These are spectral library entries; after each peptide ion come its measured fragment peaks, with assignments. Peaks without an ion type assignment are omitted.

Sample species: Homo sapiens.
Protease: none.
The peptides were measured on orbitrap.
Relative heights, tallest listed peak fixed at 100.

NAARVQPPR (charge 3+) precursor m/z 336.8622
70.066 79 immonium P
72.082 37 immonium V
84.045 41 immonium Q-NH3
101.072 15 immonium Q
112.087 4 immonium R-NH3
158.093 16 a2
175.120 23 y1
248.139 8 b5-NH3^2+
255.145 5 y2-NH3
272.172 20 y2
368.214 5 y6-NH3^2+
369.225 72 y3
403.733 5 y7-NH3^2+
455.272 4 internal ARVQ
480.259 18 y4-NH3
495.270 10 b5-NH3
497.282 7 y4
596.349 4 y5
752.455 23 y6
823.493 100 y7
894.524 62 y8
Assignment confidence: near certain

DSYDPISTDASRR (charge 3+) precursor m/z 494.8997
136.076 17 immonium Y
175.072 9 a2
175.119 5 y1
183.150 5 internal PI-CO
203.066 4 b2
211.144 2 internal PI
223.108 2 internal SY-CO
233.093 1 internal SY-H2O
245.152 1 y4^2+
251.103 2 internal SY
279.097 2 internal YD
302.171 1 internal IST
348.120 2 b3-H2O
399.223 4 internal PIST
489.292 2 y4
492.767 2 y9-H2O^2+
514.249 1 internal PISTD
687.348 1 y6-H2O
774.390 2 y7-H2O
775.372 4 y7-NH3
792.397 10 y7
905.470 5 y8
985.511 5 y9-NH3
1002.534 100 y9
1099.536 2 y10-H2O
1117.560 17 y10
1280.620 16 y11
1367.651 2 y12
Assignment confidence: near certain

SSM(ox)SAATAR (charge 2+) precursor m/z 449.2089
74.061 4 immonium T
112.088 2 immonium R-NH3
143.082 3 internal AA
147.077 19 a2
159.076 5 internal SA
175.072 15 b2
175.120 14 y1
207.081 2 internal SM(ox)-CO
217.064 2 internal SM(ox)-H2O
235.075 12 internal SM(ox)
246.157 5 y2
258.108 3 b3-CH4SO
279.653 7 y6-H2O^2+
306.111 2 internal M(ox)SA
322.107 4 b3
330.178 15 y3-NH3
347.205 16 y3
391.128 3 b4-H2O
396.688 3 y8-H2O^2+
418.242 41 y4
489.279 40 y5
558.300 14 y6-H2O
576.311 100 y6
659.348 20 y7-CH4SO
705.340 20 y7-H2O
723.347 24 y7
Assignment confidence: near certain

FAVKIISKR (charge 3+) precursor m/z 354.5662
84.082 15 immonium K-NH3
86.097 47 immonium L/I
120.081 100 immonium F
175.119 4 y1
191.119 3 a2
372.760 7 y6^2+
390.244 3 y3
457.811 4 y8^2+
503.332 6 y4
616.417 7 y5
Assignment confidence: near certain